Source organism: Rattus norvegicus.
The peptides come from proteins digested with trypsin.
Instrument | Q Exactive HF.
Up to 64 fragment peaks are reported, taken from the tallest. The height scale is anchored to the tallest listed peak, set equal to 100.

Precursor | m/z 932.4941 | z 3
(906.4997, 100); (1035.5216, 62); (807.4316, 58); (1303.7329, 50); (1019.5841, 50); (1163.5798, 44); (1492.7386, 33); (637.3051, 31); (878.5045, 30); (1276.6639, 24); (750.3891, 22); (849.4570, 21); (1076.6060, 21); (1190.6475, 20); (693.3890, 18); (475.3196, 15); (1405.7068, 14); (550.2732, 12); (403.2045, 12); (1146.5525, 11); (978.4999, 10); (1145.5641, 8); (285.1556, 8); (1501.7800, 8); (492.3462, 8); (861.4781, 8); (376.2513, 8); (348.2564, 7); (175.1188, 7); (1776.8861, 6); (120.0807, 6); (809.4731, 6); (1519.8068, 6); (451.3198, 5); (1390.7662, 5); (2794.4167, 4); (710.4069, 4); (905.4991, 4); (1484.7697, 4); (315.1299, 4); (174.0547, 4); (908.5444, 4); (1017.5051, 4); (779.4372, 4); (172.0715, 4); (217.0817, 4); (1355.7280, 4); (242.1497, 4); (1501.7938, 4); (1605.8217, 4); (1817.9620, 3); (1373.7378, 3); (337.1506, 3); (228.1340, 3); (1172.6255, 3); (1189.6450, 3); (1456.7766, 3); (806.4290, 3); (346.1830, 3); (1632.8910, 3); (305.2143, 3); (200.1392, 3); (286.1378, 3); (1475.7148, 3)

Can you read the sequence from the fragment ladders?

The precursor ion (m/z 932.4941, charge 3+) has a neutral mass of 2794.460 Da.

y-ion series, C-terminus onward, starting at 19.018 (water plus a proton):
y1 175.1188: +156.1010 = R
y3 346.1830: +171.0642 = maybe G + N; order not shown
y4 403.2045: +57.0215 = G
y5 550.2732: +147.0687 = F
y6 637.3051: +87.0319 = S
y7 750.3891: +113.0840 = L/I
y8 849.4570: +99.0679 = V
y9 978.4999: +129.0429 = E
y10 1035.5216: +57.0217 = G
y11 1163.5798: +128.0582 = Q
y12 1276.6639: +113.0841 = L/I
y13 1405.7068: +129.0429 = E
y14 1492.7386: +87.0318 = S
y15 1605.8217: +113.0831 = L/I
y17 1776.8861: +171.0644 = maybe G + N; order not shown
From the final y ion to the whole peptide (MH+): 1018.58 = residues left unassigned

b fragments, read from the N-terminus, starting with one proton (1.007):
b1 376.2513: +375.2440 = A with the terminal +304.21
b2 475.3196: +99.0683 = V
b? 693.3890: +218.0694 = maybe A + M(+15.99), or M + S; order not shown
b? 807.4316: +114.0426 = N
b? 906.4997: +99.0681 = V
b? 1019.5841: +113.0844 = L/I
b? 1076.6060: +57.0219 = G
b? 1190.6475: +114.0415 = N
b? 1303.7329: +113.0854 = L/I
b? 1390.7662: +87.0333 = S
b? 1519.8068: +129.0406 = E
b? 1632.8910: +113.0842 = L/I
b? 1817.9620: +185.0710 = maybe A + N, or G + Q; order not shown

Sequence with mass gaps: [TMTpro]-AV(218.0694 Da)NVLGNLSELQGEVLSFG(171.0642 Da)R. Read L as L or I.

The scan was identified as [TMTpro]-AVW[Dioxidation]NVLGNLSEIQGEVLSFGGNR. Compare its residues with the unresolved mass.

218.0694 = W[Dioxidation] (calculated 218.069)
171.0642 = GN (calculated 171.064)
Calculated mass 2794.457 Da; observed 2794.460 Da.

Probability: 90%
Marked peaks: 906.4997: b5 | 1035.5216: y10 | 807.4316: b4 | 1303.7329: b9 | 1019.5841: b6 | 1163.5798: y11 | 1492.7386: y14 | 637.3051: y6 | 878.5045: a5 | 1276.6639: y12 | 750.3891: y7 | 849.4570: y8 | 1076.6060: b7 | 1190.6475: b8 | 693.3890: b3 | 475.3196: b2 | 1405.7068: y13 | 550.2732: y5 | 403.2045: y4 | 1146.5525: y11-NH3 | 978.4999: y9 | 1145.5641: y11-H2O | 285.1556: internal LGN | 376.2513: b1 | 348.2564: a1 | 175.1188: y1 | 1776.8861: y17 | 120.0807: Imm-F | 1519.8068: b11 | 1390.7662: b10 | 315.1299: internal QGE | 1017.5051: y10-H2O | 779.4372: a4 | 172.0715: internal GN | 217.0817: internal SE | 242.1497: internal IQ | 1501.7938: b11-H2O | 1605.8217: y15 | 1817.9620: b14 | 1373.7378: b10-NH3 | 228.1340: internal NL | 346.1830: y3 | 1632.8910: b12 | 305.2143: cleaved tag | 200.1392: internal NL-CO | 286.1378: internal GEV | 1475.7148: y14-NH3